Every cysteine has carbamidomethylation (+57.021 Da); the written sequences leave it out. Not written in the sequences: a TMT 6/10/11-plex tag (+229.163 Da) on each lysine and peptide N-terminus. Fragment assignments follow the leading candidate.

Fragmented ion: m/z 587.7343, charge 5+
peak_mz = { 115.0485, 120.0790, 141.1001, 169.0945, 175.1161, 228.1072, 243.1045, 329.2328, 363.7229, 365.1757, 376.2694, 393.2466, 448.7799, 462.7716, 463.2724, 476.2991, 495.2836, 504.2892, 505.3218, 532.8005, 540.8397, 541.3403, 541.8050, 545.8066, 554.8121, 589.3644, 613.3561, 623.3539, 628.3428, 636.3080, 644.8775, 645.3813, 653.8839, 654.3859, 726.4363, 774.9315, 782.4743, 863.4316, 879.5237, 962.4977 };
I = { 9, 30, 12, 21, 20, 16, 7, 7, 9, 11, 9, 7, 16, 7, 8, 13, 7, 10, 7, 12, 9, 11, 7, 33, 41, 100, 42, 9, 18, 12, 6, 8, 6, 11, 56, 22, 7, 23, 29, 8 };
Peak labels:
- 175.1161: y1
- 448.7799: y7^2
- 505.3218: y8^2
- 540.8397: y9^2
- 589.3644: y10^2
- 393.2466: y10^3
- 653.8839: y11^2
- 774.9315: y14^2
- 329.2328: b1
- 476.2991: b2
- 613.3561: b3
- 726.4363: b4
- 363.7229: b4^2
- 462.7716: b6^2
- 782.4743: y6-NH3
- 879.5237: y7-NH3
- 644.8775: y11-H2O^2
- 504.2892: b7-H2O^2
- 554.8121: b8-H2O^2
- 628.3428: b9-H2O^2
- 115.0485: internal GG
- 141.1001: internal PA-CO
- 169.0945: internal PA
- 243.1045: internal GGQ
- 120.0790: immonium F
- 463.2724: b6^2 iso1
- 541.3403: y9^2 iso1
- 645.3813: y11-H2O^2 iso1
Likeliest peptide: VFHLPTTTFIGGQEPALPLREIIR (99%)
Modified residues: only the fixed ones
Precursor error: -11.7 ppm
Share of listed intensity explained: 77%
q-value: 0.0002
Measured neutral mass: 2933.635 Da
Order not shown by the fragments: P5-T6, T7-I10, G11-Q13, P18-I23

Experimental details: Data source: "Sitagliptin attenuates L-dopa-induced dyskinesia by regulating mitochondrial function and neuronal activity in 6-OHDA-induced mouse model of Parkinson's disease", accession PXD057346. Origin (species): Mus musculus. Sample details: run type: fraction series; material: striatum; mixed conditions: vehicle + L-dopa and sitagliptin + L-dopa; fraction: fraction 05. The protease here was trypsin. Acquired on Orbitrap Exploris 240 with HCD.